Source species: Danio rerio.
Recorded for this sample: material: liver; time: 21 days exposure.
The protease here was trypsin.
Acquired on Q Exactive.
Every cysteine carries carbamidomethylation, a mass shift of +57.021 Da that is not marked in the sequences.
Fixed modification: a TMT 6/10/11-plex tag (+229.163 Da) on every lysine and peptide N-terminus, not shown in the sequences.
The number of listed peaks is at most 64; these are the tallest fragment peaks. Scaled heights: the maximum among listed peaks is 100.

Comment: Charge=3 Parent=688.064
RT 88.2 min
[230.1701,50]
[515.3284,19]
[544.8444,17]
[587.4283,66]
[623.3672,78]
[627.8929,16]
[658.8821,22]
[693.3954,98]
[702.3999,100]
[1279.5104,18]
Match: KPPTFTDASIIATEL (prob. 90%)
Share of listed intensity explained: 89% | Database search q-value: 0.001 | Protein's organism: Danio rerio | Observed mass: 2061.170 Da | Residues whose order the peaks leave open: P2-F5, T6-D7, I10-L15
Peak annotations: 230.17 (tag ion), 515.33 (b5 2+), 587.43 (b1), 623.37 (b7 2+), 658.88 (b8 2+), 693.40 (b9-H2O 2+), 702.40 (b9 2+)